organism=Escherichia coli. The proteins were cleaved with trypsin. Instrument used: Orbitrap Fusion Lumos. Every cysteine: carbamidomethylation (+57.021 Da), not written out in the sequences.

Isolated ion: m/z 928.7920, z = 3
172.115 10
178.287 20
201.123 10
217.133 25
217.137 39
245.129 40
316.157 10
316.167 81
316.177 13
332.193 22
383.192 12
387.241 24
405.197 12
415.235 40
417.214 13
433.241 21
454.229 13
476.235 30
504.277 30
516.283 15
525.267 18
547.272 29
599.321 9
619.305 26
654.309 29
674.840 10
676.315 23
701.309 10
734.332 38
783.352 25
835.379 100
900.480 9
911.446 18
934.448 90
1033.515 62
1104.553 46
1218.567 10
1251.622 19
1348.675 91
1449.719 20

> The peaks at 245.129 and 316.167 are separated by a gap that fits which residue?
The gap amounts to 71.038; the matching residue is alanine (A) at residue mass 71.037.

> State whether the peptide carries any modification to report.
Modifications to report: none.

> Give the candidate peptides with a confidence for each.
MIAVTTTSGTGSEVTPFAVVTDDATGQK, probability 99%

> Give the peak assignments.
{"332.193": "y3 +GQK", "433.241": "y4 +T", "504.277": "y5 +A", "619.305": "y6 +D", "734.332": "y7 +D", "835.379": "y8 +T", "934.448": "y9 +V", "1033.515": "y10 +V", "1104.553": "y11 +A", "1251.622": "y12 +F", "1348.675": "y13 +P", "674.840": "y13++", "1449.719": "y14 +T", "911.446": "y18++", "245.129": "b2 +MI", "316.167": "b3 +A", "415.235": "b4 +V", "516.283": "b5 +T", "599.321": "b6-H2O", "1218.567": "b13-H2O", "217.137": "a2", "387.241": "a4", "201.123": "VT internal", "417.214": "TPFA internal"}

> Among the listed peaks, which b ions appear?
b2, b3, b4 and b5.

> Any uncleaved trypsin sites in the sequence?
None present.

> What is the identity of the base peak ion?
The m/z 835.379 peak is y8, meaning the last 8 residues (TDDATGQK), charge 1+.

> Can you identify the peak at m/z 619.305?
For m/z 619.305, the assignment is y6: the last 6 residues (DATGQK), charge 1+.